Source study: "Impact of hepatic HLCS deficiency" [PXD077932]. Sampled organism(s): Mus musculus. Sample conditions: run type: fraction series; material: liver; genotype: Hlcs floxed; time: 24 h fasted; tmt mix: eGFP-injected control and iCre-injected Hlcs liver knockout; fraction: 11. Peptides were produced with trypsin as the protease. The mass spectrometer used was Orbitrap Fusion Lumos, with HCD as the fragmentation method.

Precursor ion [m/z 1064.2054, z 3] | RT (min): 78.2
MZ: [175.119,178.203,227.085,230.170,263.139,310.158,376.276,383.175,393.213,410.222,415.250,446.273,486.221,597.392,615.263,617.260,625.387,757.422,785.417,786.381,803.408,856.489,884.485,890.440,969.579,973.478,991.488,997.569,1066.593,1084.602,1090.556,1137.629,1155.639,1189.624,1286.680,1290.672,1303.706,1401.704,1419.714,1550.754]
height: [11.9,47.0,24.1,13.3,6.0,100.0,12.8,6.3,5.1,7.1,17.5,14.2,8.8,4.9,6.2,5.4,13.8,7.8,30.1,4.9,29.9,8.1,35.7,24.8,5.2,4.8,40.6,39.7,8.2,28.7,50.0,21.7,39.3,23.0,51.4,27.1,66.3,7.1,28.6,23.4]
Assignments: {"y1": 175.119, "y4": 446.273, "y7": 803.408, "y8": 890.440, "y9": 991.488, "y10": 1090.556, "y11": 1189.624, "y12": 1290.672, "y13": 1419.714, "y14": 1550.754, "b2": 415.250, "b4": 625.387, "b5": 785.417, "b6": 884.485, "b7": 997.569, "b8": 1084.602, "b9": 1155.639, "b10": 1286.680, "y7-NH3": 786.381, "y9-H2O": 973.478, "b8-H2O": 1066.593, "b9-H2O": 1137.629, "a4": 597.392, "a5": 757.422, "a6": 856.489, "a7": 969.579, "internal MK(+226.08)": 486.221, "internal K(+226.08)ME": 615.263, "internal MK(+226.08)M": 617.260, "cleaved tag": 230.170}
Best hit: (+229.16)-GQPLC(+57.02)VLSAMK(+226.08)METVVTSPMEGTIR
Match probability: 0.90
Modifications: a TMT 6/10/11-plex tag on the N-terminus, carbamidomethylation on C5 and biotinylation on K11; Mass error: +0.4 ppm; Explained intensity: 69%